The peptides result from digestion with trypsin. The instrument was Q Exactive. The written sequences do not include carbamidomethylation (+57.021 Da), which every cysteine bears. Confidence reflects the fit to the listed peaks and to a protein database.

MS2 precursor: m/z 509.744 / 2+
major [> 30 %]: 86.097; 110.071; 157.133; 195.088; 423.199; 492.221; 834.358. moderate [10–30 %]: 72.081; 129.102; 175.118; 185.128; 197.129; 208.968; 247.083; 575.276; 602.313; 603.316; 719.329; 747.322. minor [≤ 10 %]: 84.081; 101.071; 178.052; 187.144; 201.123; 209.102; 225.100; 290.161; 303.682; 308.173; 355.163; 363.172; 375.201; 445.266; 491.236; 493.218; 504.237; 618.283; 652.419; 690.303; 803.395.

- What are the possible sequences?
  {"ALSGDAEAER": "very strong"}

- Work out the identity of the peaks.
  86.097 is imm L/I | 834.358 is y8 | 157.133 is a2 | 175.118 is y1 | 185.128 is b2 | 575.276 is y5 | 747.322 is y7 | 690.303 is y6 | 201.123 is internal-LS | 375.201 is y3 | 504.237 is y4

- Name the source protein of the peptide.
  PucR family transcriptional regulator (RAM_10695, A0A9R0U7F0), residues 301 to 310.